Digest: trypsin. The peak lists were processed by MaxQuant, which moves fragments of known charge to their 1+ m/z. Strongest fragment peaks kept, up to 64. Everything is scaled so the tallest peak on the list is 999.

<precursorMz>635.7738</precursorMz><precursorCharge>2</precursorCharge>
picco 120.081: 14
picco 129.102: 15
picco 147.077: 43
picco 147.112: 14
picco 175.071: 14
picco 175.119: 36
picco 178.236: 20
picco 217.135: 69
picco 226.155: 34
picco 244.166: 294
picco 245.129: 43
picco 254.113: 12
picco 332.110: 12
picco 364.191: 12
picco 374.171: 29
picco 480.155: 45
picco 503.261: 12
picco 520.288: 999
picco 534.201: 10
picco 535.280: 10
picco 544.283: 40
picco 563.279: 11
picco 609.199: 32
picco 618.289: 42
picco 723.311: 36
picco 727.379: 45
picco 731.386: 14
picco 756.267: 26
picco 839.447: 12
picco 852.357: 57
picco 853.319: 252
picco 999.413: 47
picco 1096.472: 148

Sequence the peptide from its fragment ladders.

For precursor m/z 635.7738 and charge 2+: neutral mass 1269.533 Da.

y series, reading in from the C-terminus, initial value water plus a proton (19.018):
y1 147.112: +128.094 = K
y2 244.166: +97.054 = P
y? 563.279: +319.113 = a gap, left open
y? 723.311: +160.032 = C(+57.02)
y? 852.357: +129.046 = E
y? 999.413: +147.056 = F
y? 1096.472: +97.059 = P
What remains between the final y ion and the whole peptide (MH+)? 174.07 = a mass that would fit S + S

Together the steps give <gap 174.07>PFEC[Carbamidomethyl]<gap 319.113>PK, with each open stretch written as its mass.

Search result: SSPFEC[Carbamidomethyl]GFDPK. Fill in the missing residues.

174.07 = SS (calculated 174.064)
319.113 = GFD (calculated 319.117)
Total: 1269.534 Da calculated, 1269.533 Da from the precursor.

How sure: 0.99
Explained peaks:
mz,ion
120.081,imm(F)
129.102,y1-H2O
147.077,a2
147.112,y1
175.071,b2
226.155,y2-H2O
244.166,y2
254.113,b3-H2O
374.171,internal PFE
480.155,internal C[Carbamidomethyl]GFD
534.201,internal PFEC[Carbamidomethyl]
563.279,y5
723.311,y6
852.357,y7
999.413,y8
1096.472,y9